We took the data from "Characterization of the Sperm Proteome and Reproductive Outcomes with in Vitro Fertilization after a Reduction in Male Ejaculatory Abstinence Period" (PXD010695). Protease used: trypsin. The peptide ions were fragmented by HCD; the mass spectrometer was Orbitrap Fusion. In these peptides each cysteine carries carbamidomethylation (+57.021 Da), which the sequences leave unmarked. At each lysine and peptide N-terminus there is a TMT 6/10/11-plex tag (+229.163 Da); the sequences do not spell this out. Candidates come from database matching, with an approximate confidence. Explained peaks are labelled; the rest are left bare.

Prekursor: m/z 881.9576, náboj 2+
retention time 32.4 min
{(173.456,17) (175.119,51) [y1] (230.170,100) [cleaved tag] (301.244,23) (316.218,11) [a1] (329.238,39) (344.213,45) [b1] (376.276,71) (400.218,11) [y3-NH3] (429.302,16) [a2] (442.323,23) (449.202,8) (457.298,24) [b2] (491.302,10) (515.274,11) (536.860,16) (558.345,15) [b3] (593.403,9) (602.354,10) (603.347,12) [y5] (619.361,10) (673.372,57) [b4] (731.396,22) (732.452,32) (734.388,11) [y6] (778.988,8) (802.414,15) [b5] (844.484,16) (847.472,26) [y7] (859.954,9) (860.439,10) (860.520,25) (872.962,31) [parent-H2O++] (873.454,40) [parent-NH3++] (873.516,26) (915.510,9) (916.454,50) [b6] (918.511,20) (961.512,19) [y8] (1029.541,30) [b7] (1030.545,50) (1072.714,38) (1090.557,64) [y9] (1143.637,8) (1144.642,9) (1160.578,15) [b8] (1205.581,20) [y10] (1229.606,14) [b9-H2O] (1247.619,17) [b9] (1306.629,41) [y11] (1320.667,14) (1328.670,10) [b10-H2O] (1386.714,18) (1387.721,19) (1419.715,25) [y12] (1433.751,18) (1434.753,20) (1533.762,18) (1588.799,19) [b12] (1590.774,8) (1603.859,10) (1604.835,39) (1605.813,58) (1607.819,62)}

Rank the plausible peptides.
NLTDENIMSVLER, probability 90%

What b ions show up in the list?
b1, b2, b3, b4, b5, b6, b7, b8, b9 and b12.

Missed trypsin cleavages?
None.